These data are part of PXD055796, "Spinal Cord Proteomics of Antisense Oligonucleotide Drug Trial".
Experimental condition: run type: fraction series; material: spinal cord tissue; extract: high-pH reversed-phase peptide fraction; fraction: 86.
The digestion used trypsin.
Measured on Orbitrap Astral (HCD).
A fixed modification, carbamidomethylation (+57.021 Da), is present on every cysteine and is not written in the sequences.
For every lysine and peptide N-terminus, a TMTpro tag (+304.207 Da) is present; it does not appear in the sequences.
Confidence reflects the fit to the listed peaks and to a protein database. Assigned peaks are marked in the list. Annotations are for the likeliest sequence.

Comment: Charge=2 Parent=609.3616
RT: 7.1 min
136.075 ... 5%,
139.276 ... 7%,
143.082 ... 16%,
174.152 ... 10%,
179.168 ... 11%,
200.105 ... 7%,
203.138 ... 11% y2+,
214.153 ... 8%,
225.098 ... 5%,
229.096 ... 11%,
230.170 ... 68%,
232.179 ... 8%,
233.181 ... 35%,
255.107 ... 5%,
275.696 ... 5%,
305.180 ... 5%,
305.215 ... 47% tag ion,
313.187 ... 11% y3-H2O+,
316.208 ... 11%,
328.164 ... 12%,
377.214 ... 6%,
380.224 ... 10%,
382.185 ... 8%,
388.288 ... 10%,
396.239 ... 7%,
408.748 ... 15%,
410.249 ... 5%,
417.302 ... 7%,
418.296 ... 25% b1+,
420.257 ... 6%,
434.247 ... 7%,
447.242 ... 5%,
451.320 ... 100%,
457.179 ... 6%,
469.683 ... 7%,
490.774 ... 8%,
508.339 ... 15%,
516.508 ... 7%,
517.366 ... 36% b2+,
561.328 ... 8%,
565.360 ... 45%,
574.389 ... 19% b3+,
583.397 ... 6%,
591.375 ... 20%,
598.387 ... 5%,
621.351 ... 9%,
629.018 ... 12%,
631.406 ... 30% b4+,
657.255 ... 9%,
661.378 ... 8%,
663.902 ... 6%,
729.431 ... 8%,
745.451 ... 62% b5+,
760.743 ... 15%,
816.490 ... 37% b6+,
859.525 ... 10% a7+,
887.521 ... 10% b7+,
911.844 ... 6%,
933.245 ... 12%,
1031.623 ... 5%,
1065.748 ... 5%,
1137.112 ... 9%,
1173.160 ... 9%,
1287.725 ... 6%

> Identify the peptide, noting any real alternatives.
IVGGNAAQLA 99%